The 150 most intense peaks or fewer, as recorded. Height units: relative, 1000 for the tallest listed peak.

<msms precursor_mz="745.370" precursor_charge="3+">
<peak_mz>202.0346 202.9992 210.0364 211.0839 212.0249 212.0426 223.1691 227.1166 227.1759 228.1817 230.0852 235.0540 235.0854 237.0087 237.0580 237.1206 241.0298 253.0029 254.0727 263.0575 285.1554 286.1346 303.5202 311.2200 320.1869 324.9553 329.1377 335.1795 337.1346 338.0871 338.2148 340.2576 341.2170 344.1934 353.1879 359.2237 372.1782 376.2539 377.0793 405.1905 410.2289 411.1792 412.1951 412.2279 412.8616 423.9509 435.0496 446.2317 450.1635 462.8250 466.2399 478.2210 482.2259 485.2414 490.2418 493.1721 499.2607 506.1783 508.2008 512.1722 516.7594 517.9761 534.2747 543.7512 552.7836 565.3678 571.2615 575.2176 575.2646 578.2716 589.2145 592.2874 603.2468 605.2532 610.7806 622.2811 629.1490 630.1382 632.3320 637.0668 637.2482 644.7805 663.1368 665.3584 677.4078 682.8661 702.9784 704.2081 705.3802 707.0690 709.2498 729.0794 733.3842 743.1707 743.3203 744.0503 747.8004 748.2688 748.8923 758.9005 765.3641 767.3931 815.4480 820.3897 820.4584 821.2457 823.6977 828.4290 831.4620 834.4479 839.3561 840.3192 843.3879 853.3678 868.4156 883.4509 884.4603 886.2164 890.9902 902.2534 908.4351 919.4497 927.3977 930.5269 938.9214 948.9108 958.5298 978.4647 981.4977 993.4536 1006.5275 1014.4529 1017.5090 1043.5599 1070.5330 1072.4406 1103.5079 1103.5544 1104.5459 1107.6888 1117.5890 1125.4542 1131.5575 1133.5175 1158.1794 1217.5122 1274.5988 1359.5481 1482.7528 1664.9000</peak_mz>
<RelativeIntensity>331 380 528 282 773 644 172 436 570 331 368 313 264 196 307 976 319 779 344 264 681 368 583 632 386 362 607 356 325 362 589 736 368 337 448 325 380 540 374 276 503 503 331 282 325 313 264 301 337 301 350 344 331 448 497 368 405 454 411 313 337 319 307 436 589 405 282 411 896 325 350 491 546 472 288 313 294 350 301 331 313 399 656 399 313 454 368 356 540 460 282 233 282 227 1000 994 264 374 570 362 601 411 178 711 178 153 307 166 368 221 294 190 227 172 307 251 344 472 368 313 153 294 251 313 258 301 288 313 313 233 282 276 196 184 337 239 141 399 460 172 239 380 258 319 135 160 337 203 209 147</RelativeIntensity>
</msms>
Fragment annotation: 592.2874 y5+; 705.3802 y6+; 353.1879 y6++; 820.3897 y7+; 919.4497 y8+; 1103.5544 y10+; 227.1759 b2+; 340.2576 b3+; 1017.5090 b8+; 1131.5575 b9+; 575.2646 y5-NH3+; 938.9214 y16-H2O++
Suggested sequence: LILFDNDWNPSVDLQAMSR
Est. probability: 90%
Elemental formula: C99H152N26O31S
Calculated mass: 2233.0838 Da
Explained intensity: 10%
Cleavages seen: 8 of 18
Protein's organism: Saccharomyces cerevisiae
Order not fixed by the main ion series: F4-W8, P10-S11, Q15-R19

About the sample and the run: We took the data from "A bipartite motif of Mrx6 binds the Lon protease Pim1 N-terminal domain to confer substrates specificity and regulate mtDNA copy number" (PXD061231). The sample analysed here came from Saccharomyces cerevisiae. The sample was digested using trypsin. The measurements were made on impact II. Multiply charged fragments may be listed at their singly charged m/z, since the data were charge-deconvoluted.